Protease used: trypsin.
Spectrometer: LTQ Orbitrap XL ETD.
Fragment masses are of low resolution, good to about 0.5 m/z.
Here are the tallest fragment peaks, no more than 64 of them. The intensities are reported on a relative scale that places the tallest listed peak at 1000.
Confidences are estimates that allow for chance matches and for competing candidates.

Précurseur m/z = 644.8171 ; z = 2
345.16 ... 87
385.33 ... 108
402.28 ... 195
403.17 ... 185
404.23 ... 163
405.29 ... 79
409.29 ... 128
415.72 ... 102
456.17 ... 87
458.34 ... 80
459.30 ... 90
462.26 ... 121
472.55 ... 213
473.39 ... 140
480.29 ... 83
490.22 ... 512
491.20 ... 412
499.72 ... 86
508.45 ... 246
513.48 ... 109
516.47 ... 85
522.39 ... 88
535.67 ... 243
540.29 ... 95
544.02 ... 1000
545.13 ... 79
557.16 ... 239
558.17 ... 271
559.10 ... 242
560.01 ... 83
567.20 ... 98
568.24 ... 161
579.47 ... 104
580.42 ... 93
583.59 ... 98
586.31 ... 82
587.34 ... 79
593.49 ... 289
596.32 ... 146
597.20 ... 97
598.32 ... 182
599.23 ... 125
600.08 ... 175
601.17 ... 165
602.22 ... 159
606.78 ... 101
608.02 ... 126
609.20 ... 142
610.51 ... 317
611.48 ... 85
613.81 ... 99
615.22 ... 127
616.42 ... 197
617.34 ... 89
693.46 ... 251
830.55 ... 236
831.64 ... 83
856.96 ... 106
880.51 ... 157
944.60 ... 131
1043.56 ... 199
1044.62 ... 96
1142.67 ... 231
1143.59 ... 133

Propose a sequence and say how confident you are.
SDAANHNGLYVK
Match confidence: 0.99

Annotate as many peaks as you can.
{"544.02": "y10(2+)", "693.46": "y6", "508.45": "y9(2+)", "830.55": "y7", "1142.67": "b11", "1043.56": "b10", "880.51": "b9", "596.32": "b6", "1143.59": "b11 M+1", "944.60": "y8", "409.29": "y3", "579.47": "y5", "1044.62": "b10 M+1", "459.30": "b5", "522.39": "y4", "345.16": "b4", "831.64": "y7 M+1"}